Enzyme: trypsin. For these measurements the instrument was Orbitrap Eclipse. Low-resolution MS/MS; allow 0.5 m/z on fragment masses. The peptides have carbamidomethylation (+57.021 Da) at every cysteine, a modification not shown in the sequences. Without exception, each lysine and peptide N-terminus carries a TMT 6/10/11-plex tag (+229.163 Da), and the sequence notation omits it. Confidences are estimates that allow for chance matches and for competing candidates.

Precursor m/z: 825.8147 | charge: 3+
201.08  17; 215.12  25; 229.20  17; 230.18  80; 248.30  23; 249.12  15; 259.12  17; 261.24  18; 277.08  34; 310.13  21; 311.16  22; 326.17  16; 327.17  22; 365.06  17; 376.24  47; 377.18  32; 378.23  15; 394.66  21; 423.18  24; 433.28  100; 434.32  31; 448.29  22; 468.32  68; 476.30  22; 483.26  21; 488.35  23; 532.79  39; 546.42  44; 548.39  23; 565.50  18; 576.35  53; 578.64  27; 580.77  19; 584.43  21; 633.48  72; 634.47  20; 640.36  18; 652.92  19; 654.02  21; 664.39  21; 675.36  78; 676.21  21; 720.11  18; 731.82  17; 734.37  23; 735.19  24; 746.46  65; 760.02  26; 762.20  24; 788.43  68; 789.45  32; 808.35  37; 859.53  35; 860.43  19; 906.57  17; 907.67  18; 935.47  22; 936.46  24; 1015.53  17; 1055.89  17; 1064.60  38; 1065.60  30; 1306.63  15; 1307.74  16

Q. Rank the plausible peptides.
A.
1) AFQVLM[+15.9949]ELENPVLISLGK (prob. 99%)

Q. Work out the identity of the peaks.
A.
376.24 → y1
433.28 → y2
546.42 → y3
633.48 → y4
746.46 → y5
859.53 → y6
448.29 → b2
576.35 → b3
675.36 → b4
788.43 → b5
935.47 → b6
1064.60 → b7
532.79 → b7 2+
1306.63 → b9
654.02 → b9 2+
548.39 → a3
434.32 → y2 M+1
634.47 → y4 M+1
676.21 → b4 M+1
789.45 → b5 M+1
860.43 → y6 M+1
1065.60 → b7 M+1

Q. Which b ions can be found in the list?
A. b2, b3, b4, b5, b6, b7 and b9.